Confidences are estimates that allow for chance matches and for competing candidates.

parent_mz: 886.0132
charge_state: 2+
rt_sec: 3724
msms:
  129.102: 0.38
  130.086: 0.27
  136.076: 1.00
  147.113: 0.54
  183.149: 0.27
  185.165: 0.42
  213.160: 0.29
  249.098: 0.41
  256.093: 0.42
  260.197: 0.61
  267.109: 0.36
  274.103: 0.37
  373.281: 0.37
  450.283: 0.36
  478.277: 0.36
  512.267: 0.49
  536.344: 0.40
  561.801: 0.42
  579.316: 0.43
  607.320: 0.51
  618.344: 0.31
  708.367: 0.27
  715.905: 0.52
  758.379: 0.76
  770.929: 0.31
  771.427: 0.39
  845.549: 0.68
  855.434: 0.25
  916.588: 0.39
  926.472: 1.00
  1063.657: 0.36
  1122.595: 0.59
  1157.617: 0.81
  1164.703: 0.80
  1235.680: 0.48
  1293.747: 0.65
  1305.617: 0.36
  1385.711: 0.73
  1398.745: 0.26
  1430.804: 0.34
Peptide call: IVQHETFAPVLYLIK [low]; IVQHETFAPVLYLLK [low]
The sequence fits with Ile and with Leu.
Peak identities, taking the likeliest candidate: immonium Y at 136.076, b8 at 926.472, y10 at 1164.703, y7 at 845.549, y11 at 1293.747, y2 at 260.197, b10 at 1122.595, y1 at 147.113, y12 2+ at 715.905, b5 at 607.320, b9 2+ at 512.267, b11 at 1235.680, b10 2+ at 561.801, a2 at 185.165, int. HE-H2O at 249.098, y4 at 536.344, y13-NH3 2+ at 771.427, y8 at 916.588, y1-H2O at 129.102, y3 at 373.281, b4 at 478.277, y9 at 1063.657, y8-NH3 2+ at 450.283, int. HE at 267.109, y12 at 1430.804, y13-H2O 2+ at 770.929, b11 2+ at 618.344, b2 at 213.160, b6 at 708.367, y1-NH3 at 130.086, b12 at 1398.745, b7 at 855.434

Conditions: Species: Maribacter sp. MAR_2009_72. Experimental condition: strain: MAR_2009_72 (DSM 29384); material: cells; medium: HaHa_100V with 0.3 g/L casamino acids; treatment: galactose; dose: 2 g/L; time: harvest at OD600 0.25. Proteolytic enzyme: trypsin. Fragmentation was carried out by HCD, with Q Exactive HF as the instrument.